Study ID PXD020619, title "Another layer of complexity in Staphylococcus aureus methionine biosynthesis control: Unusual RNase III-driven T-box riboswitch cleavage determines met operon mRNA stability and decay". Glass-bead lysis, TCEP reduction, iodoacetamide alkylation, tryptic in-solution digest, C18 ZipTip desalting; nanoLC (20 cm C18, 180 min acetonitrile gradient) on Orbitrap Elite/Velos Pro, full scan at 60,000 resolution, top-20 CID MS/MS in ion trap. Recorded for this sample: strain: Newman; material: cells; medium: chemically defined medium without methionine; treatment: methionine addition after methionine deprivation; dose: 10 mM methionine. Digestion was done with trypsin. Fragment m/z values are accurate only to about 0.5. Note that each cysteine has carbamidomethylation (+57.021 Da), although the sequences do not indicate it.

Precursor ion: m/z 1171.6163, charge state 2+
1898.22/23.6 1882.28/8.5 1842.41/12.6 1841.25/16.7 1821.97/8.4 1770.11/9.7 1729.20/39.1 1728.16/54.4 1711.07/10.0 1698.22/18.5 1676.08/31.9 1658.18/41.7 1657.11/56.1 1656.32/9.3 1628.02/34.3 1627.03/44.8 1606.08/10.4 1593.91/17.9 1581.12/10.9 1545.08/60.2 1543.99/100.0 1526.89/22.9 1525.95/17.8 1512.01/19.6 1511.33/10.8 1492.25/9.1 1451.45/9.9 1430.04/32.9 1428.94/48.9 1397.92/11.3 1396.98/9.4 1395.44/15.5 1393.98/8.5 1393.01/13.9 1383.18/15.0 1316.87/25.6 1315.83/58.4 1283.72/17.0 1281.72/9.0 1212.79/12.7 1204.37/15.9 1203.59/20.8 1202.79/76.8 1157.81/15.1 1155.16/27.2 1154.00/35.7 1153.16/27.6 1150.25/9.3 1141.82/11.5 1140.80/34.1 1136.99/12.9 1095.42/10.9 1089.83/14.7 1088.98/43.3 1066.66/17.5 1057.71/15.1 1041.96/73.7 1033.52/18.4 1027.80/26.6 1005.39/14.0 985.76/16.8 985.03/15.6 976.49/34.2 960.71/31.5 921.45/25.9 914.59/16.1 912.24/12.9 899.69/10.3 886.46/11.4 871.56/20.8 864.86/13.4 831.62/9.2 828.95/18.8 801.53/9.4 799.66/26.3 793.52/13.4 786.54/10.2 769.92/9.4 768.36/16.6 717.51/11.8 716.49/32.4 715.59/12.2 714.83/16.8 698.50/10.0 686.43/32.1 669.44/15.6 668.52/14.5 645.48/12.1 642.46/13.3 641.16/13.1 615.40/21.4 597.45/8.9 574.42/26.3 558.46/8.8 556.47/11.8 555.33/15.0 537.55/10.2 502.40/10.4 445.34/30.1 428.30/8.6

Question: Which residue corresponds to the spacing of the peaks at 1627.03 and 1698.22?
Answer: Taking the difference yields 71.19, in agreement with alanine (A), residue mass 71.04.

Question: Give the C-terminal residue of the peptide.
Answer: The residue is lysine (K).

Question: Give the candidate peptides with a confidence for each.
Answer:
1) MELQLAIDLLNKEDAAELANK (99%)

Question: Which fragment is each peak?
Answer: 1543.99 y14, 1202.79 y11, 1041.96 y19 2+ or b19 2+, 1545.08 y14 iso1, 1315.83 y12, 1657.11 y15, 1728.16 y16, 1428.94 y13, 1627.03 b14, 1088.98 y10, 1658.18 y15 iso1, 1729.20 y16 iso1, 1628.02 b14 iso1, 1140.80 b10, 1430.04 y13 iso1, 716.49 y7, 686.43 b6, 960.71 y9, 445.34 y4, 1027.80 b9, 574.42 y5, 799.66 b7, 921.45 y17 2+, 1316.87 y12 iso1, 1898.22 b17, 615.40 b5, 1203.59 y11 iso1, 1512.01 b13, 1698.22 b15, 1525.95 y14-H2O, 1841.25 y17, 914.59 b8, 669.44 b6-NH3, 1089.83 y10 iso1, 668.52 b6-H2O, 864.86 y16 2+, 1842.41 y17 iso1, 645.48 y6, 717.51 y7 iso1, 1141.82 b10 iso1, 502.40 b4, 698.50 y7-H2O, 1711.07 y16-NH3, 831.62 y8, 597.45 b5-H2O

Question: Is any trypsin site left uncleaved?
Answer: The sequence shows 1: after K12.